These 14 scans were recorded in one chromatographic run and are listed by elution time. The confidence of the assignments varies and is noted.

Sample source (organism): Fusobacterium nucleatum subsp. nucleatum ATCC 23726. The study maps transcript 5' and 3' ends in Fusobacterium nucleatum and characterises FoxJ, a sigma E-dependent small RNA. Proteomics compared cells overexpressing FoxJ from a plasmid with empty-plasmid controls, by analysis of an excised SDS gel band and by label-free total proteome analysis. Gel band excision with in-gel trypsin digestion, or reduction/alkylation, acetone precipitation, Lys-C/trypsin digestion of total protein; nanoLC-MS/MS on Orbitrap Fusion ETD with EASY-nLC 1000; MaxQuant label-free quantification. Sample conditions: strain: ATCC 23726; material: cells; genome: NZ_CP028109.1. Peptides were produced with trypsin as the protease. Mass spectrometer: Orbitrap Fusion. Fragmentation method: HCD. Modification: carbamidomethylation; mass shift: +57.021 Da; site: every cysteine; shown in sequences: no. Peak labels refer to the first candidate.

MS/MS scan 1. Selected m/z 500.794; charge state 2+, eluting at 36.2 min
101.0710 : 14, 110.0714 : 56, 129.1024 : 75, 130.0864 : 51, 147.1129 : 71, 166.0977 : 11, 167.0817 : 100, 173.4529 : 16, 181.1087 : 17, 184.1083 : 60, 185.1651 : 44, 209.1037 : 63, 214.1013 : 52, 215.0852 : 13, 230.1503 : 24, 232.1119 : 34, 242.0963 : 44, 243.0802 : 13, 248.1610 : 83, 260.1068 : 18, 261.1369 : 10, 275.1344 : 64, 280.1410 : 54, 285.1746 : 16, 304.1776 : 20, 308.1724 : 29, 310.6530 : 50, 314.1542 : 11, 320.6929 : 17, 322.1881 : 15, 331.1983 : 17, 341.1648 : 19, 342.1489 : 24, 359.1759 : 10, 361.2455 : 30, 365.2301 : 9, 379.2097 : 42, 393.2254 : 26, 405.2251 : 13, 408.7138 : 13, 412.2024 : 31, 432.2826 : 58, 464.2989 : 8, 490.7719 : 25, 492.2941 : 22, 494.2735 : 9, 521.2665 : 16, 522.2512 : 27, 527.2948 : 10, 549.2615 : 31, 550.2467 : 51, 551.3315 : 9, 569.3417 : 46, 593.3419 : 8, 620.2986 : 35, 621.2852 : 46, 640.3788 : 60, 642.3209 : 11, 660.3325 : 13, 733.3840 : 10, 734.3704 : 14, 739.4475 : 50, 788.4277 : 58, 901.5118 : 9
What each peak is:
- y(1)-H2O+, 129.10
- y(1)-NH3+, 130.09
- y(1)+, 147.11
- a(2)+, 185.17
- b(7)+, 739.45
- y(7)+, 788.43
- y(8)+, 901.51
Best candidate: VIGVVRN(deam)DK
P(correct): 0.65
Competing matches: n/a

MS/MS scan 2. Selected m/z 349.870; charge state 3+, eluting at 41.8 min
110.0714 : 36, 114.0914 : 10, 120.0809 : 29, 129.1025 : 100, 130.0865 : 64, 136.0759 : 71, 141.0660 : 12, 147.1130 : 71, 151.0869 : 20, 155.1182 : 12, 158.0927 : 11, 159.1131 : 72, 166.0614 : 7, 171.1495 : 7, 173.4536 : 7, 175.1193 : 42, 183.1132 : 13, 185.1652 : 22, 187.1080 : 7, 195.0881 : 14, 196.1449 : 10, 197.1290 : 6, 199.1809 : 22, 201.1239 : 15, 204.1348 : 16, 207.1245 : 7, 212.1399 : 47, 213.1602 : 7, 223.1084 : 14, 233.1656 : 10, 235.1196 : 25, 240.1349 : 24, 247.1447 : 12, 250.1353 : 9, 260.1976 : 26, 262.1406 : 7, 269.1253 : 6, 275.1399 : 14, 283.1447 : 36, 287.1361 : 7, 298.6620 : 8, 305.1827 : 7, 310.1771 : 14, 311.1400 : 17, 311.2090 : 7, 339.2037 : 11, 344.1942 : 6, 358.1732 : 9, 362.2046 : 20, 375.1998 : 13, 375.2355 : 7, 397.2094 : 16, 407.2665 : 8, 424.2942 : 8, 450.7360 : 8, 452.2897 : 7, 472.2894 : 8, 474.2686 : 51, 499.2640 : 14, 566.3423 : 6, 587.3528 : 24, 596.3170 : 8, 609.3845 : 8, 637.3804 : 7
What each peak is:
- imm. H, 110.07
- y(1)-H2O+, 129.10
- y(1)-NH3+, 130.09
- b(2)+, 141.07
- y(1)+, 147.11
- y(2)-NH3+, 187.11
- y(2)+, 204.13
- a(3)+, 212.14
- b(3)+, 240.13
- y(5)++, 250.14
- y(6)++, 298.66
- y(3)+, 305.18
- a(4)+, 311.21
- b(4)+, 339.20
- precursor-NH3+++, 344.19
- y(4)+, 362.20
- a(5)+, 424.29
- b(5)+, 452.29
- y(5)+, 499.26
- y(6)+, 596.32
Best candidate: GT(-h2o)VVLPHGTGK
P(correct): 0.85
Competing matches: n/a

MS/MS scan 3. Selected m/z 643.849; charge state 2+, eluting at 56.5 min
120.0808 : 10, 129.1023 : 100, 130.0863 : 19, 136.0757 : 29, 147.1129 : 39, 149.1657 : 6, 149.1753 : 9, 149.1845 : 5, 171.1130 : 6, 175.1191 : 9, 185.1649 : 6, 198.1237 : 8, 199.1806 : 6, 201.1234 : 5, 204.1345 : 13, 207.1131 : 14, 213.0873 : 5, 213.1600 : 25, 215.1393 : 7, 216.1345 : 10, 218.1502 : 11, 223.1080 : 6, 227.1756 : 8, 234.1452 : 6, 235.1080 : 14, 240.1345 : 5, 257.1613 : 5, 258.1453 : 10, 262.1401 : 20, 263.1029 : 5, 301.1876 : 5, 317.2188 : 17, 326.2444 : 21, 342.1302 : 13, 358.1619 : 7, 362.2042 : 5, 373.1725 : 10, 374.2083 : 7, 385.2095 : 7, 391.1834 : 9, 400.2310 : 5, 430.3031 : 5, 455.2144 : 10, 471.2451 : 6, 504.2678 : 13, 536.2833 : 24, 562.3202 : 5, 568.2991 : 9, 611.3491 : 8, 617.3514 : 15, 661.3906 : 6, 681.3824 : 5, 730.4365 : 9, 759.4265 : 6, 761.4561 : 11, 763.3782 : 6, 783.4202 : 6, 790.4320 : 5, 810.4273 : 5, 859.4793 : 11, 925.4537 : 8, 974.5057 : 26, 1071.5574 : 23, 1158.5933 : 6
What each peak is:
- y(1)-H2O+, 129.10
- y(1)-NH3+, 130.09
- y(1)+, 147.11
- b(2)-H2O+, 198.12
- b(2)+, 216.13
- y(2)+, 262.14
- PN(deam)E internal, 342.13
- N(deam)EI internal, 358.16
- y(3)-H2O+, 373.17
- y(3)+, 391.18
- PN(deam)EI internal, 455.21
- N(deam)EIL internal, 471.25
- y(4)+, 504.27
- y(9)++, 536.28
- PN(deam)EIL internal, 568.30
- y(5)+, 617.35
- PN(deam)EILL internal, 681.38
- y(6)+, 730.44
- b(7)+, 783.42
- y(7)+, 859.48
- y(8)+, 974.51
- y(9)+, 1071.56
- y(10)+, 1158.59
Best candidate: KSPN(deam)EILLEDK
P(correct): 0.99
Competing matches: n/a

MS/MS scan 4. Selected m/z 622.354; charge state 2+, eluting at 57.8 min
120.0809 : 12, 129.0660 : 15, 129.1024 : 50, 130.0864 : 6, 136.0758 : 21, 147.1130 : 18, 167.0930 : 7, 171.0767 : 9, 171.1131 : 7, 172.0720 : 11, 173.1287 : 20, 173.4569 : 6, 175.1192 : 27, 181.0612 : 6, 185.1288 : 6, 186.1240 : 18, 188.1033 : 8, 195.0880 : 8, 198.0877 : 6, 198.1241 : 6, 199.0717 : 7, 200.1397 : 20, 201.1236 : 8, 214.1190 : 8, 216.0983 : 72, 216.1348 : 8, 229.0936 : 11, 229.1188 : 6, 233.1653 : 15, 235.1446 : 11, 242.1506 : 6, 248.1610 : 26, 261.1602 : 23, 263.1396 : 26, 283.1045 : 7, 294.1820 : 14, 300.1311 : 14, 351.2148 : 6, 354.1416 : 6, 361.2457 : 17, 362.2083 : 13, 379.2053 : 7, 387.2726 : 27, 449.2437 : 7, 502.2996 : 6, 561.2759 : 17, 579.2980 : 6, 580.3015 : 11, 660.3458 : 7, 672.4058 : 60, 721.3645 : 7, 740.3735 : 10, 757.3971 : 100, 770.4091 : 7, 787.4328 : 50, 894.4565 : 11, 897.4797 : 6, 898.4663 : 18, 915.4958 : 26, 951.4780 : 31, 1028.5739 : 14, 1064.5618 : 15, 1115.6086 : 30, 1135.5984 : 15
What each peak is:
- y(1)+, 175.12
- b(2)-H2O+, 198.12
- b(2)+, 216.13
- y(3)+, 387.27
- y(8)-H2O++, 449.24
- y(4)+, 502.30
- y(6)+, 672.41
- y(7)-NH3+, 770.41
- y(7)+, 787.43
- y(8)-H2O+, 897.48
- y(8)-NH3+, 898.47
- y(8)+, 915.50
- y(9)+, 1028.57
- y(10)+, 1115.61
Best candidate: KSIQN(deam)GIDIVR
P(correct): 0.99
Competing matches: n/a

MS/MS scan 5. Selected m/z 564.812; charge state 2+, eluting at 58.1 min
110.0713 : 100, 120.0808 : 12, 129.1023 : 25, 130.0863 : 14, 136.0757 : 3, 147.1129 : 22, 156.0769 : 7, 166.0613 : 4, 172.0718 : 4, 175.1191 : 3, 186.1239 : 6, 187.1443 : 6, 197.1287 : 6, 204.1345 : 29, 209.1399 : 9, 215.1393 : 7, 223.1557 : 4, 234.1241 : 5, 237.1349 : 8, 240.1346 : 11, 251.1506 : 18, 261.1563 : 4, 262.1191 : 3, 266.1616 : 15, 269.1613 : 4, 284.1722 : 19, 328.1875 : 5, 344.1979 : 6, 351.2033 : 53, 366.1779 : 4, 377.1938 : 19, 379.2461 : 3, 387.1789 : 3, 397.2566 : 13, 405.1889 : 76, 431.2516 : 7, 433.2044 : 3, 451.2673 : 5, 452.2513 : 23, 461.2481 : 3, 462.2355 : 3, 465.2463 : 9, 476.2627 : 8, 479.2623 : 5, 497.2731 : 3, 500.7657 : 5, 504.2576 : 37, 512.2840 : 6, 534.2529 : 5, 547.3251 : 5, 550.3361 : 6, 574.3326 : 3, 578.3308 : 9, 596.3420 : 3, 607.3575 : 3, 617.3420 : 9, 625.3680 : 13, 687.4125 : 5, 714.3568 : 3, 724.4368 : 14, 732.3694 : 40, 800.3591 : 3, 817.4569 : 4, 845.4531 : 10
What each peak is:
- imm. H, 110.07
- y(1)-H2O+, 129.10
- y(1)-NH3+, 130.09
- y(1)+, 147.11
- HV-CO internal, 209.14
- IH-CO internal, 223.16
- HV internal, 237.13
- a(3)+, 240.13
- IH internal, 251.15
- y(2)-H2O+, 266.16
- y(2)+, 284.17
- VID internal, 328.19
- DLH internal, 366.18
- a(4)+, 377.19
- y(3)-H2O+, 379.25
- b(4)-H2O+, 387.18
- y(3)+, 397.26
- b(4)+, 405.19
- y(7)++, 431.25
- HVID internal, 465.25
- a(5)+, 476.26
- IDLH internal, 479.26
- b(5)+, 504.26
- y(4)+, 512.28
- y(5)-H2O+, 607.36
- b(6)+, 617.34
- y(5)+, 625.37
- b(7)-H2O+, 714.36
- y(6)+, 724.44
- b(7)+, 732.37
- a(8)+, 817.46
- b(8)+, 845.45
Best candidate: N(-nh3)GIHVIDLHK
P(correct): 0.60
Competing matches: n/a

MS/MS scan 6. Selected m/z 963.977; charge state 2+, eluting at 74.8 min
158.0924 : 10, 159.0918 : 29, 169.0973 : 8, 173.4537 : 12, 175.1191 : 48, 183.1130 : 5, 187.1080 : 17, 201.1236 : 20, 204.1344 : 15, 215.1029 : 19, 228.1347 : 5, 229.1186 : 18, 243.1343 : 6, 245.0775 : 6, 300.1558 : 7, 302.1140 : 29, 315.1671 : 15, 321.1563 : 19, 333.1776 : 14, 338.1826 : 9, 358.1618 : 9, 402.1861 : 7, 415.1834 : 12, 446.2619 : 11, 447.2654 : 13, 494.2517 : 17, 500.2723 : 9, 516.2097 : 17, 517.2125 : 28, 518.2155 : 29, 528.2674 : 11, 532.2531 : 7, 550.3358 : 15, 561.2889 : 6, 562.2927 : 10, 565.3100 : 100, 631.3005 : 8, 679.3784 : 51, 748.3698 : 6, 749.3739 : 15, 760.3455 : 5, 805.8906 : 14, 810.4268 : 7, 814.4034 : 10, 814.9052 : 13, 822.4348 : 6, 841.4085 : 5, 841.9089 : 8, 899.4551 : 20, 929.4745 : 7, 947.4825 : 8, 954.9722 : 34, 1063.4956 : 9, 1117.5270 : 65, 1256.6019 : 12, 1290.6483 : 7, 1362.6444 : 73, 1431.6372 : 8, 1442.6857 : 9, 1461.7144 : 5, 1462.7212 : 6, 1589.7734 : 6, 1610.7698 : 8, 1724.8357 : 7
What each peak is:
- y(1)-NH3+, 158.09
- imm. W, 159.09
- AP internal, 169.10
- y(1)+, 175.12
- SV internal, 187.11
- a(2)+, 201.12
- VD internal, 215.10
- VQ internal, 228.13
- b(2)+, 229.12
- b(3)+, 300.16
- y(2)-NH3+, 321.16
- y(2)+, 338.18
- y(4)+, 565.31
- y(14)-NH3++, 805.89
- b(7)+, 810.43
- y(14)++, 814.40
- y(14)++ 13C, 814.91
- y(15)-NH3++, 841.41
- y(15)-NH3++ 13C, 841.91
- y(16)++, 899.46
- precursor-H2O++, 954.97
- y(10)+, 1117.53
- y(11)-NH3+, 1256.60
- b(13)+, 1362.64
- y(12)-NH3+, 1442.69
- b(14)+, 1461.71
- b(14)+ 13C, 1462.72
- b(15)+, 1589.77
- y(14)-NH3+, 1610.77
Best candidate: EVAPAWRPN(-nh3)GSVDVQYR
P(correct): 0.70
Competing matches: n/a

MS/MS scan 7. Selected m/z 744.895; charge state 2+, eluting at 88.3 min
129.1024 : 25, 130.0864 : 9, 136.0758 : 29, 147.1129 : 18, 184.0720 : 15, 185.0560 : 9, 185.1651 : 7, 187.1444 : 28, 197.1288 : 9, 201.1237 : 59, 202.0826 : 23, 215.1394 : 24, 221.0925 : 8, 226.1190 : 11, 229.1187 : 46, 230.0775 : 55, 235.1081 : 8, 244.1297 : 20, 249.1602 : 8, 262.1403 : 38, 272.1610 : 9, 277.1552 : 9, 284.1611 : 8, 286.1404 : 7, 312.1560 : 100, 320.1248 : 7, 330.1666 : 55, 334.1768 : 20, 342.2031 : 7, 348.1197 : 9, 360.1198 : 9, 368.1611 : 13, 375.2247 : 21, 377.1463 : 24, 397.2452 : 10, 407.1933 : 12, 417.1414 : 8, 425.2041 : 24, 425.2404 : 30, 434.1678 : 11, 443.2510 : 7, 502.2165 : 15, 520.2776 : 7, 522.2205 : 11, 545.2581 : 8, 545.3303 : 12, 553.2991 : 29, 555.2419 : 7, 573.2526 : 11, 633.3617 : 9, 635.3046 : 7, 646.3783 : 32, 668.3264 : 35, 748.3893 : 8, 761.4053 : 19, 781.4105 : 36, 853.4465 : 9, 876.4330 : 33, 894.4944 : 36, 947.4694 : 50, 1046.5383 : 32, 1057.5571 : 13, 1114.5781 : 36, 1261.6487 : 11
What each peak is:
- y(1)-H2O+, 129.10
- y(1)-NH3+, 130.09
- y(1)+, 147.11
- LT-CO internal, 187.14
- LT-H2O internal, 197.13
- a(2)+, 201.12
- LT internal, 215.14
- b(2)+, 229.12
- y(2)-H2O+, 244.13
- y(2)+, 262.14
- TGL internal, 272.16
- VAN(deam) internal, 286.14
- b(3)-H2O+, 312.16
- b(3)+, 330.17
- LID internal, 342.20
- y(3)+, 375.22
- b(4)-H2O+, 425.24
- b(4)+, 443.25
- y(5)+, 545.33
- y(6)+, 646.38
- y(7)+, 761.41
- y(8)+, 876.43
- y(9)+, 947.47
- y(10)+, 1046.54
Best candidate: DLTIVAN(deam)DTGLIDK
P(correct): 0.99
Competing matches: n/a

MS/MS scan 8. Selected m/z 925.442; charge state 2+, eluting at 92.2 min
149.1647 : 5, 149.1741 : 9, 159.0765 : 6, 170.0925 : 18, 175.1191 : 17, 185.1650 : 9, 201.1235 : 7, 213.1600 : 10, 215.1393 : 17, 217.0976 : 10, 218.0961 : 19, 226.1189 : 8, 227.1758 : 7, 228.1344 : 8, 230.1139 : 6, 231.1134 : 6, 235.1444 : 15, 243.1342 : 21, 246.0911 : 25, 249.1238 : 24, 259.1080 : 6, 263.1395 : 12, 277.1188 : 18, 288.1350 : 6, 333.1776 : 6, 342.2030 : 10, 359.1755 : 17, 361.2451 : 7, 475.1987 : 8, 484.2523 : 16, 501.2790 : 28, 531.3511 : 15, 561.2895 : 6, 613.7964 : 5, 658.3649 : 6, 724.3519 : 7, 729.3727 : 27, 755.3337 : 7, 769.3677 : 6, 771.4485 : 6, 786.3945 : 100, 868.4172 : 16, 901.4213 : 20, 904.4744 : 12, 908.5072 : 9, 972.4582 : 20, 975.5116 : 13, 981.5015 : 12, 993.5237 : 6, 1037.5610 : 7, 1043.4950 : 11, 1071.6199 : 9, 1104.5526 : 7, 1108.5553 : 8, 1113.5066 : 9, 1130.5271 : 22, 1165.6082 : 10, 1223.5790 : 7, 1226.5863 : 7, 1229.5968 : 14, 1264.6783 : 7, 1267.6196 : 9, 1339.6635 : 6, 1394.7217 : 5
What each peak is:
- a(2)+, 249.12
- b(2)-H2O+, 259.11
- b(2)+, 277.12
- y(3)+, 361.25
- y(5)+, 531.35
- y(9)+, 904.47
- y(10)+, 975.51
- y(11)+, 1104.55
- y(12)+, 1267.62
Best candidate: EFFSAYEAGNSDGLTIK isolated at M+1
P(correct): 0.90
Competing matches: n/a

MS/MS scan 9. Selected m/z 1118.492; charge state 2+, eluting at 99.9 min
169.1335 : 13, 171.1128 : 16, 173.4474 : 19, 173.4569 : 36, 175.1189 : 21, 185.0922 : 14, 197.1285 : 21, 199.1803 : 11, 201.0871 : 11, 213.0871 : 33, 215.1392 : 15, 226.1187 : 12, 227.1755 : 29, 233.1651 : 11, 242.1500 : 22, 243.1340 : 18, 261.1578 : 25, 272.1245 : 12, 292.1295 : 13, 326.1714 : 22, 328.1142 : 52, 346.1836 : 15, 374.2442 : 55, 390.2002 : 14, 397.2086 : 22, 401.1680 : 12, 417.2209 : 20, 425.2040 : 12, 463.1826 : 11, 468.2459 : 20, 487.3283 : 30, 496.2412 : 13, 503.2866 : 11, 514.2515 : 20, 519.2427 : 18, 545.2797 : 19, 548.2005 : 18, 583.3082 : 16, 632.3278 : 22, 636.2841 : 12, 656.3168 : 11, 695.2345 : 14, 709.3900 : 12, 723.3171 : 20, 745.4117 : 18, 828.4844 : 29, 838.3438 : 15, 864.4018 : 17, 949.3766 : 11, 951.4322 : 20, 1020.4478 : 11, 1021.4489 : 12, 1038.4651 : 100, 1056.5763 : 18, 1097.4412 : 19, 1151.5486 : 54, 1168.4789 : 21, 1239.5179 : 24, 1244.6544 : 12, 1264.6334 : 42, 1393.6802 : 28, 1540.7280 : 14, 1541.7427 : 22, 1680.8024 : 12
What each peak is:
- y(1)+, 175.12
- a(2)+, 185.09
- b(2)+, 213.09
- b(3)+, 328.11
- y(3)+, 346.18
- FEL internal, 390.20
- y(4)+, 417.22
- FELI internal, 503.29
- y(6)+, 545.28
- b(5)+, 548.20
- b(6)+, 695.23
- y(9)+, 864.40
- y(10)+, 951.43
- y(11)-H2O+, 1020.45
- y(11)-H2O+ 13C, 1021.45
- y(11)+, 1038.47
- y(12)+, 1151.55
- y(13)+, 1264.63
- y(14)+, 1393.68
- y(17)-CH4SO+, 1680.80
Best candidate: DPDYGM(ox)FELISSSTMGAAGNR isolated at M+1
P(correct): 0.99
Competing matches: n/a

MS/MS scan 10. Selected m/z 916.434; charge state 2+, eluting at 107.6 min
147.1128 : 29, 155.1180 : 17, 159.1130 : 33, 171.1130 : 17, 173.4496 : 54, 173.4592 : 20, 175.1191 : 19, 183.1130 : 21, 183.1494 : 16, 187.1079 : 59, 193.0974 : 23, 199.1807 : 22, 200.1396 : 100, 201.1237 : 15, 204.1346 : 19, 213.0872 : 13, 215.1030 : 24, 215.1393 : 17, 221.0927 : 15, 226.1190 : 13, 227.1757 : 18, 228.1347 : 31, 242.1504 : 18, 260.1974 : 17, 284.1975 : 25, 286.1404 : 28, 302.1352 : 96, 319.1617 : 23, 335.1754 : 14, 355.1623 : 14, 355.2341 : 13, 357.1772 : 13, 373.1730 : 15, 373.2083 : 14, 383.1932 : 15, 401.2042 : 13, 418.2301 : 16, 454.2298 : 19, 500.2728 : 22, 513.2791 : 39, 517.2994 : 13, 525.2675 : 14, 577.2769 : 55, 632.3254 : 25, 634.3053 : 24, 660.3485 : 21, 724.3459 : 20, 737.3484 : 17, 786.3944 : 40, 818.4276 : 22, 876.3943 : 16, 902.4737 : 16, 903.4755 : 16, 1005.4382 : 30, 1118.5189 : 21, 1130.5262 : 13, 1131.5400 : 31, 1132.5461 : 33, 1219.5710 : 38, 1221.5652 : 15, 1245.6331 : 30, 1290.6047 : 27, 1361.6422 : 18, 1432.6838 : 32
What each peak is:
- y(1)+, 175.12
- a(2)+, 193.10
- b(2)+, 221.09
- y(5)-CH4SO+, 513.28
- y(5)+, 577.28
- y(6)-CH4SO+, 660.35
- y(6)+, 724.35
- y(8)-CH4SO+, 902.47
- y(8)-CH4SO+ 13C, 903.48
- y(10)-CH4SO+, 1131.54
- y(10)-CH4SO+ 13C, 1132.55
- y(11)-H2O+, 1290.60
- y(13)-CH4SO+, 1432.68
Best candidate: GYLGMLNDEIFPM(ox)TGR isolated at M+2
P(correct): 0.40
Competing matches: n/a

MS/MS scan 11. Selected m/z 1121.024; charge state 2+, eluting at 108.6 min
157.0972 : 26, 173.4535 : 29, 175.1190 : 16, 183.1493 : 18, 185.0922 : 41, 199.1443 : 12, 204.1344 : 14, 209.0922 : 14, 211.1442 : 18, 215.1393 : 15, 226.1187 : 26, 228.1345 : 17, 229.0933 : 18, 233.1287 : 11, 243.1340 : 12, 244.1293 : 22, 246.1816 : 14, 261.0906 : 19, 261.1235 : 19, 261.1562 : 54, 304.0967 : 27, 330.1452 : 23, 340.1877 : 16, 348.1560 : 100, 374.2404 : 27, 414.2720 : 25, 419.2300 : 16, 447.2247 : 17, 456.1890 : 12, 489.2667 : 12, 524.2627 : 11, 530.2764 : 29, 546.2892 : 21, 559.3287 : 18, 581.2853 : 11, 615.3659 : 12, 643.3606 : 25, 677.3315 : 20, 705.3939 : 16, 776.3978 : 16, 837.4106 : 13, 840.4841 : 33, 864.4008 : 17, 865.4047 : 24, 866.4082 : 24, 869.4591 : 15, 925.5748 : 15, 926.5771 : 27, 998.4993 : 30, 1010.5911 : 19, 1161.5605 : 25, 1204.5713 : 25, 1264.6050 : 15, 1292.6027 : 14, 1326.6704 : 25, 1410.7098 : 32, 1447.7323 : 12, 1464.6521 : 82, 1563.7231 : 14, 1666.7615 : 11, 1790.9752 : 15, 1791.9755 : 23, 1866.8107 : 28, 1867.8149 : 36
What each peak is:
- y(2)-NH3+, 244.13
- b(2)+, 261.09
- y(2)+, 261.16
- MGD internal, 304.10
- IPE internal, 340.19
- y(3)+, 374.24
- y(4)+, 489.27
- b(4)+, 530.28
- y(5)+, 546.29
- b(9)++, 581.29
- a(5)+, 615.37
- b(5)+, 643.36
- y(6)+, 677.33
- y(7)+, 776.40
- b(7)+, 869.46
- b(8)+, 998.50
- b(9)+, 1161.56
- a(10)+, 1264.61
- b(10)+, 1292.60
- b(12)+, 1464.65
- b(13)+, 1563.72
- b(16)+, 1866.81
- b(16)+ 13C, 1867.81
Best candidate: MEIRIPEEYMGDVMGDLNK isolated at M+1
P(correct): 0.99
Competing matches: n/a

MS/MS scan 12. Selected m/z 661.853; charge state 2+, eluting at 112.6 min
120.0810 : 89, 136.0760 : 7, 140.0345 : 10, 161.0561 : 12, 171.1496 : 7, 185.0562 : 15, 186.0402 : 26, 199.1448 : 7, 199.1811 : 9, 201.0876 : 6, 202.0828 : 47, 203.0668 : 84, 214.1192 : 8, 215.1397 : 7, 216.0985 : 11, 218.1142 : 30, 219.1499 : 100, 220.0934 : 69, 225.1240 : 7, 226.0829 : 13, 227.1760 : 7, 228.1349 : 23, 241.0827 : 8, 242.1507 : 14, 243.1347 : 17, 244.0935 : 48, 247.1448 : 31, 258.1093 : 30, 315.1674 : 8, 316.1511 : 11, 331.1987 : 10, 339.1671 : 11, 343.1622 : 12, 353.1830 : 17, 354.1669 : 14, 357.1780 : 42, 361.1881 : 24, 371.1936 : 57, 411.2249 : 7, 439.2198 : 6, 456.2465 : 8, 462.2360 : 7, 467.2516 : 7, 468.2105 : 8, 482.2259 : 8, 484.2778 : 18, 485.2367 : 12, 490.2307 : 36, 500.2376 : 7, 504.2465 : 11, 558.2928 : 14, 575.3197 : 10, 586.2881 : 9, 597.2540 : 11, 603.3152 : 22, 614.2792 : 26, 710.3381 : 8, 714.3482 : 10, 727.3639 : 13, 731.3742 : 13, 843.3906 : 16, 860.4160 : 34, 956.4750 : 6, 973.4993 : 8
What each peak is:
- imm. F, 120.08
- b(3)+, 242.15
- y(4)+, 462.24
- b(7)-NH3+, 714.35
- b(7)+, 731.37
- b(9)-NH3+, 956.48
- b(9)+, 973.50
Best candidate: LAGLDNFKNSNK isolated at M+2
P(correct): 0.25
Competing matches: n/a

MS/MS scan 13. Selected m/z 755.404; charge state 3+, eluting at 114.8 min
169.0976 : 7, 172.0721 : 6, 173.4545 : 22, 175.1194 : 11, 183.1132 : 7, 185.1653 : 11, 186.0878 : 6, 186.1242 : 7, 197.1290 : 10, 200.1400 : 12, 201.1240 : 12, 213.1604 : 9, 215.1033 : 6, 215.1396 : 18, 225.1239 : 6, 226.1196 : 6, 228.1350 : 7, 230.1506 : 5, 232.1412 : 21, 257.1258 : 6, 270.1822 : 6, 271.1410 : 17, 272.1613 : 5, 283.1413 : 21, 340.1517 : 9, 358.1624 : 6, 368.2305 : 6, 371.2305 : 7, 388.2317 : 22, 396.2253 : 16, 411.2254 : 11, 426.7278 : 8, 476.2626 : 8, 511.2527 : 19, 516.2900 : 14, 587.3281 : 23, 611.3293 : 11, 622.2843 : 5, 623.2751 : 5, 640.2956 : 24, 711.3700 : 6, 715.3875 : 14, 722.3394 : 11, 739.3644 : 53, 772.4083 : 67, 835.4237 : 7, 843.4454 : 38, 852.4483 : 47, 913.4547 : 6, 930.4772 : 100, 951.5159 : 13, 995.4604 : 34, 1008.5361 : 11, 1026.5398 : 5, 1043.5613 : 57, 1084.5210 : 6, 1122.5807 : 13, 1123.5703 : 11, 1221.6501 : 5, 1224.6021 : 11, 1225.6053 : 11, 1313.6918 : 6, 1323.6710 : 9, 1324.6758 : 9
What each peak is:
- b(2)+, 169.10
- GN internal, 172.07
- y(1)+, 175.12
- LS-H2O internal, 183.11
- VI-CO internal, 185.17
- AN internal, 186.09
- NI-CO internal, 200.14
- LS internal, 201.12
- VI internal, 213.16
- NI internal, 228.14
- y(2)+, 232.14
- AGQ internal, 257.13
- IVG internal, 270.18
- VGN internal, 271.14
- LSA internal, 272.16
- b(3)+, 283.14
- IDE-H2O internal, 340.15
- IDE internal, 358.16
- a(4)+, 368.23
- VLSA internal, 371.23
- y(4)+, 388.23
- b(4)+, 396.23
- b(5)+, 511.25
- y(5)+, 516.29
- y(6)+, 587.33
- b(6)-H2O+, 622.28
- b(6)-NH3+, 623.28
- b(6)+, 640.30
- a(7)+, 711.37
- y(7)+, 715.39
- b(7)-NH3+, 722.34
- b(7)+, 739.36
- y(8)+, 772.41
- b(8)-NH3+, 835.42
- y(9)+, 843.45
- b(8)+, 852.45
- y(10)-NH3+, 913.45
- y(10)+, 930.48
- b(9)+, 951.52
- b(10)+, 1008.54
- y(11)-NH3+, 1026.54
- y(11)+, 1043.56
- b(11)+, 1122.58
- b(12)+, 1221.65
- y(14)+, 1313.69
Best candidate: PANIDEVIVGNVLSAGQAQGVGR
P(correct): 0.99
Competing matches: n/a

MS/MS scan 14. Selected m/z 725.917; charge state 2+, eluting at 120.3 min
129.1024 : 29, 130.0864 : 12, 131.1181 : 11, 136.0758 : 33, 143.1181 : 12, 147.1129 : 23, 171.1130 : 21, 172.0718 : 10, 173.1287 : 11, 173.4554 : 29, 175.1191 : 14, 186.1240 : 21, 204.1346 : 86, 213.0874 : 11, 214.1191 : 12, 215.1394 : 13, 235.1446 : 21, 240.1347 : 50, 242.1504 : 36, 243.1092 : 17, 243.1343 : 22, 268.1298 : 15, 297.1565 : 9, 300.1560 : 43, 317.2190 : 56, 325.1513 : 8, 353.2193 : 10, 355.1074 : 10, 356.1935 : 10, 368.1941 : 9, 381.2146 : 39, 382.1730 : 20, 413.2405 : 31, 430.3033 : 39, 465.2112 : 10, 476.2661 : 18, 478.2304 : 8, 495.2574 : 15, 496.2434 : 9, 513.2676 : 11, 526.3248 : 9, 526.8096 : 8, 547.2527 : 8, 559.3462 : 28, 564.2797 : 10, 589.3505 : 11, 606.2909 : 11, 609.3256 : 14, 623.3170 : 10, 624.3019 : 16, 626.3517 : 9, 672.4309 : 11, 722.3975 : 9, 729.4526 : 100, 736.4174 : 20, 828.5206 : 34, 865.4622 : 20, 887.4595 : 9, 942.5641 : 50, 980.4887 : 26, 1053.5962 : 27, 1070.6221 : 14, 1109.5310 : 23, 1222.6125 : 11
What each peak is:
- y(1)-H2O+, 129.10
- y(1)-NH3+, 130.09
- GI-CO internal, 143.12
- y(1)+, 147.11
- GI internal, 171.11
- y(2)-H2O+, 186.12
- y(2)+, 204.13
- NV internal, 214.12
- LE-CO internal, 215.14
- a(3)+, 240.13
- LQ internal, 242.15
- QN internal, 243.11
- LE internal, 243.13
- b(3)+, 268.13
- GLE internal, 300.16
- y(3)+, 317.22
- a(4)+, 353.22
- LQN internal, 356.19
- b(4)+, 381.21
- GLEL internal, 413.24
- y(4)+, 430.30
- y(10)-H2O++, 526.81
- y(5)+, 559.35
- b(6)-NH3+, 606.29
- b(6)+, 623.32
- y(6)+, 672.43
- y(7)+, 729.45
- y(8)+, 828.52
- y(9)+, 942.56
- y(10)-NH3+, 1053.60
- y(10)+, 1070.62
Best candidate: D(-h2o)GILQNVGLELLGK
P(correct): 0.85
Competing matches: n/a